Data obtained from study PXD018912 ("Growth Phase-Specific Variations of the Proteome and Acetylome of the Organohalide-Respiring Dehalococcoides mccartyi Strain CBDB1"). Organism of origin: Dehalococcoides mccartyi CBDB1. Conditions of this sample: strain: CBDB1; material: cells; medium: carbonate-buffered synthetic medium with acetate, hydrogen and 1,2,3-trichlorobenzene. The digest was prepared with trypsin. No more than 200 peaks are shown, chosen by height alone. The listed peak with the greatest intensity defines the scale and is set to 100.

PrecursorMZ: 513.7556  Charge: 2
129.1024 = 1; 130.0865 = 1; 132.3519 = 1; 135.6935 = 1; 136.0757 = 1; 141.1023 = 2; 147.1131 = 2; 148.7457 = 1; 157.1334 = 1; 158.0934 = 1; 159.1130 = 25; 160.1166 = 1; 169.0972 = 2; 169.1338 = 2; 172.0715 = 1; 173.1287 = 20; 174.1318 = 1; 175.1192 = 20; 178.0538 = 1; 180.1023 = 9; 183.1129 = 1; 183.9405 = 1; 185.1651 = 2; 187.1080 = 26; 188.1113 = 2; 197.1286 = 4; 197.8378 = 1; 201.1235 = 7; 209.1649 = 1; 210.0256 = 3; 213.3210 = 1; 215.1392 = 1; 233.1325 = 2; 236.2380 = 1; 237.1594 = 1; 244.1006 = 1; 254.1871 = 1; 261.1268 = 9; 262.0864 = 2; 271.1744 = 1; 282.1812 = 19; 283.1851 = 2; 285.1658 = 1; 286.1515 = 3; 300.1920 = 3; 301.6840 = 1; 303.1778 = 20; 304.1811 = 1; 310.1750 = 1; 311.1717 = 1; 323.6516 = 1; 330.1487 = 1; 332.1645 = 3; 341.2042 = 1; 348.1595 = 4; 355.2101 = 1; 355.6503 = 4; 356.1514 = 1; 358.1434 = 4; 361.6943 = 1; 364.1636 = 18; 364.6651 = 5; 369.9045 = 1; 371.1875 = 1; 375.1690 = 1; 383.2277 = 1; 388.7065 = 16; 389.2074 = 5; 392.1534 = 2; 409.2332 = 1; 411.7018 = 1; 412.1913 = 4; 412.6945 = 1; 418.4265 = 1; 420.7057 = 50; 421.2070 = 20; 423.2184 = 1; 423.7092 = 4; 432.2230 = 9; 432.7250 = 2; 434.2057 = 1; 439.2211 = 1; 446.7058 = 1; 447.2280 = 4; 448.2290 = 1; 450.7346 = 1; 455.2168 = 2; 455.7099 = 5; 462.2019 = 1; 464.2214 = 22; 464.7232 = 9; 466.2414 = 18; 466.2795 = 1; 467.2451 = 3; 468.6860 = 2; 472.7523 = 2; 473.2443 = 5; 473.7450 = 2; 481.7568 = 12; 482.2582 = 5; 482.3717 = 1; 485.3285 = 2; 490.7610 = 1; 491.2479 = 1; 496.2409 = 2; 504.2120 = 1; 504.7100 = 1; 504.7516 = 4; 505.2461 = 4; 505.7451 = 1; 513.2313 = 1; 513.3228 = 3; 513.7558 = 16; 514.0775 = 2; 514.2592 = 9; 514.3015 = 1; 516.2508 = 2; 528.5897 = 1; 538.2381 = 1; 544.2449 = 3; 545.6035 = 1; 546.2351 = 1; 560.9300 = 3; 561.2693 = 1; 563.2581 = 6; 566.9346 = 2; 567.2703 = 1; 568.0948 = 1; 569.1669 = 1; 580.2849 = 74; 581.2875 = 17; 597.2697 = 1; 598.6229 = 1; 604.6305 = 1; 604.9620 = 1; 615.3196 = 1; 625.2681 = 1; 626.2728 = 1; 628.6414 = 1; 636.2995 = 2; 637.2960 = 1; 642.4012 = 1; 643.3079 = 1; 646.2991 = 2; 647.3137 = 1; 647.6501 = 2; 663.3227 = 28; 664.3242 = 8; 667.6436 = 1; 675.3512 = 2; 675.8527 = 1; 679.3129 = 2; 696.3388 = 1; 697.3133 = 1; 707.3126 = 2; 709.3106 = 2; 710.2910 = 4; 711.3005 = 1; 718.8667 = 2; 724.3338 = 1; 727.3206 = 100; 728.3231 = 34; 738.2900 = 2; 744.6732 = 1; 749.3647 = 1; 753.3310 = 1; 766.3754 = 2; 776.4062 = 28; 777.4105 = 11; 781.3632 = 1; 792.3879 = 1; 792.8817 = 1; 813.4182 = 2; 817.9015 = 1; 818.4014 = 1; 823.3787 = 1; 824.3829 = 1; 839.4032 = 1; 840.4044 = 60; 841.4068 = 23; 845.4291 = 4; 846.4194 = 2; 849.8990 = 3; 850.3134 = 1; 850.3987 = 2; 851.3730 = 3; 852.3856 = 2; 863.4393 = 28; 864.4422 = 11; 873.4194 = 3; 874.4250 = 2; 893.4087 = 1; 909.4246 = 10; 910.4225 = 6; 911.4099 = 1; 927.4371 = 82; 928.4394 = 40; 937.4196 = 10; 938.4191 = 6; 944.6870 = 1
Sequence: VSLM(+15.99)NYQR - very high
Calculated mass: 1025.4964 Da
Error: +0.2 ppm
Explained intensity: 84%
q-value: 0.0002
From protein: BFN domain-containing protein (cbdbA530, A0A916KM05)
Residues: 11-18
Organism: Dehalococcoides mccartyi
Measured neutral mass: 1025.497 Da
Order not fixed by the main ion series: none
Peak labels: y_1 at 175.12, y_2 at 303.18, y_3 at 466.24, y_4 at 580.28, y_5 at 727.32, y_5(2+) at 364.16, y_6 at 840.40, y_6(2+) at 420.71, y_7 at 927.44, y_7(2+) at 464.22, b_2 at 187.11, b_3 at 300.19, b_4 at 447.23, b_5 at 561.27, b_6 at 724.33, y_1-NH3 at 158.09, y_2-H2O at 285.17, y_2-NH3 at 286.15, y_3-H2O at 448.23, y_4-NH3 at 563.26, y_5-CH4SO at 663.32, y_5-NH3 at 710.29, y_5-CH4SO(2+) at 332.16, y_5-NH3(2+) at 355.65, y_6-CH4SO at 776.41, y_6-NH3 at 823.38, y_6-CH4SO(2+) at 388.71, y_6-NH3(2+) at 412.19, y_7-CH4SO at 863.44, y_7-H2O at 909.42, y_7-CH4SO(2+) at 432.22, y_7-H2O(2+) at 455.22, y_7-NH3(2+) at 455.71, b_2-H2O at 169.10, b_3-H2O at 282.18, b_4-CH4SO at 383.23, b_5-NH3 at 544.24, b_6-NH3 at 707.31, a_2 at 159.11, a_6 at 696.34, parent-CH4SO(2+) at 481.76, parent-H2O(2+) at 504.75, parent-NH3(2+) at 505.25, parent(2+) at 513.76, int(SL-CO) at 173.13, int(SL-H2O) at 183.11, int(SL) at 201.12, int(LM(+15.99)-CO) at 233.13, int(LM(+15.99)) at 261.13, int(M(+15.99)N) at 262.09, int(SLM(+15.99)-H2O) at 330.15, int(SLM(+15.99)) at 348.16, int(LM(+15.99)N) at 375.17, int(SLM(+15.99)N) at 462.20, immonium Y at 136.08, a_2 13C at 160.12, int(SL-CO) 13C at 174.13, b_2 13C at 188.11, b_3-H2O 13C at 283.19, y_2 13C at 304.18, y_5-NH3(2+) 13C at 356.15, y_5(2+) 13C at 364.67, y_6-CH4SO(2+) 13C at 389.21, y_6-NH3(2+) 13C at 412.69, y_6(2+) 13C at 421.21, y_7-CH4SO(2+) 13C at 432.73, y_7(2+) 13C at 464.72, y_3 13C at 467.25, parent-CH4SO(2+) 13C at 482.26, parent-NH3(2+) 13C at 505.75, parent(2+) 13C at 514.26, y_4 13C at 581.29, y_5-CH4SO 13C at 664.32, y_5-NH3 13C at 711.30, y_5 13C at 728.32, y_6-CH4SO 13C at 777.41, y_6 13C at 841.41, y_7-CH4SO 13C at 864.44, y_7-H2O 13C at 910.42, y_7 13C at 928.44